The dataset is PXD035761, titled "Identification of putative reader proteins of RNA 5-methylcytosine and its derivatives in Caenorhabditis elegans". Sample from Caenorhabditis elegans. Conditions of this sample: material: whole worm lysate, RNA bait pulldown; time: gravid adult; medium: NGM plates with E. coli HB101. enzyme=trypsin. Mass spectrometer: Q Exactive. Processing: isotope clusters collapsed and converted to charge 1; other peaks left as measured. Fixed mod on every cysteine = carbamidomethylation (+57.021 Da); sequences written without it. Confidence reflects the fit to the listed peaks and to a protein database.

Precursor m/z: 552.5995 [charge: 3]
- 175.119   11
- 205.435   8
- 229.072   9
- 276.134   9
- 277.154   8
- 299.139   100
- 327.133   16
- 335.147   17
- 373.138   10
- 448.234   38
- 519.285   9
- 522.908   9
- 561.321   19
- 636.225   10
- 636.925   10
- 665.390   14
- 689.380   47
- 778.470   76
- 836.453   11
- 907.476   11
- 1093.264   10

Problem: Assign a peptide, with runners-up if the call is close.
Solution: ASDEQFAAFQIICR (0.99)

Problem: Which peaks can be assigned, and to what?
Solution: 175.119 is y1, 335.147 is y2, 448.234 is y3, 561.321 is y4, 689.380 is y5, 836.453 is y6, 907.476 is y7, 373.138 is internal DEQ